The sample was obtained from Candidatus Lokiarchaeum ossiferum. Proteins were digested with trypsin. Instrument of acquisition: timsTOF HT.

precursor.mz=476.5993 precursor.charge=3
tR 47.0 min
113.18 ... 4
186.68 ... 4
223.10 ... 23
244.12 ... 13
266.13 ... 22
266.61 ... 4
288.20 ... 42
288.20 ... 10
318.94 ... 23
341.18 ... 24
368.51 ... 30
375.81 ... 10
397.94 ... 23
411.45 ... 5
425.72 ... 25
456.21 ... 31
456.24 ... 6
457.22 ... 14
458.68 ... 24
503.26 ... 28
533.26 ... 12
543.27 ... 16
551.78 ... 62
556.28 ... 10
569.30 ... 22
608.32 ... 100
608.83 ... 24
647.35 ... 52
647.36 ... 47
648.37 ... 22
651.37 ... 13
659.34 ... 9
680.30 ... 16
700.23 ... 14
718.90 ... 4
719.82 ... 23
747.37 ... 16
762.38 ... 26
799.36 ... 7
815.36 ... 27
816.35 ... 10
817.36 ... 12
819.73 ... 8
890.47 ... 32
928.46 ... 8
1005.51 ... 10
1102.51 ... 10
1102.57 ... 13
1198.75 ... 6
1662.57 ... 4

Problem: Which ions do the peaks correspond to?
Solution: 288.20 y2, 341.18 int. PDK, 503.26 y8²⁺, 533.26 y4-NH3, 543.27 y9-NH3²⁺, 551.78 y9²⁺, 608.32 y10²⁺, 647.35 y5, 762.38 y6, 890.47 y7, 1005.51 y8, 1102.57 y9

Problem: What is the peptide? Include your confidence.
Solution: VILPDKDPFDIR
Confidence: almost certain

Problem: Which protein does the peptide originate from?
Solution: FUZ/MON1/HPS1 first Longin domain-containing protein (NEF87_003028, A0ABY6HTR3), residues 139 to 150.